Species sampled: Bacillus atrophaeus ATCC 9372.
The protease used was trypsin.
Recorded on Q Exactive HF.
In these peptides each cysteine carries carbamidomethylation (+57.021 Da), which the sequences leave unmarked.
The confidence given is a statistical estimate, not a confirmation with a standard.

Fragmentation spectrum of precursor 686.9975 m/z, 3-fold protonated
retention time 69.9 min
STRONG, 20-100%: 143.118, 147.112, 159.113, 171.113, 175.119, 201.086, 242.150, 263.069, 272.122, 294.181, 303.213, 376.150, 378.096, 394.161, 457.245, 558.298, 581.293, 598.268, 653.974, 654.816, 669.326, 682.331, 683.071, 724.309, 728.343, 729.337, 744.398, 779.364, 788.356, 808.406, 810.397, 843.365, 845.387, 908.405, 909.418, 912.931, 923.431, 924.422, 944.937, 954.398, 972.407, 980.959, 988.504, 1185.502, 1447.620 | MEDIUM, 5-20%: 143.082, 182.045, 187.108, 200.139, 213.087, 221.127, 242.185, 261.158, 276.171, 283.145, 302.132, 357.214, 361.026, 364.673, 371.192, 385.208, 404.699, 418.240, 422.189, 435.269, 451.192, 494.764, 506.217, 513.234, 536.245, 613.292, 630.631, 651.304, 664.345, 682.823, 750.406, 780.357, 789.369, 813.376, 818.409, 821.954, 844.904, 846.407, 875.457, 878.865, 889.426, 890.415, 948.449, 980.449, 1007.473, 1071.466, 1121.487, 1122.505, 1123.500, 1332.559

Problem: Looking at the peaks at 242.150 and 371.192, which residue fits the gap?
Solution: The residue matching the gap of 129.042 is glutamate (E), residue mass 129.043.

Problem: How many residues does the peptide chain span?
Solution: A total of 17 residues.

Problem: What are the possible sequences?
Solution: VAAELKDFNVEDYM(+15.99)DRK
Assignment confidence: 99%

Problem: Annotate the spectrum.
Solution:
  143.118 a2
  147.112 y1
  171.113 b2
  242.150 b3
  272.122 internal AAE
  283.145 y4++
  303.213 y2
  357.214 internal LKD
  364.673 y5++
  371.192 b4
  385.208 internal AAEL
  418.240 y3
  422.189 y6++
  494.764 b9++
  536.245 y8++
  653.974 y16+++
  664.345 y5-CH4SO
  724.309 y11++
  728.343 y5
  779.364 y12-H2O++
  788.356 y12++
  843.365 y6
  844.904 y13++
  908.405 y7-CH4SO
  909.418 y14++
  944.937 y15++
  954.398 y7-H2O
  972.407 y7
  980.449 y16++
  980.959 y16++ isotope
  988.504 b9
  1007.473 y8-CH4SO
  1071.466 y8
  1185.502 y9
  1447.620 y11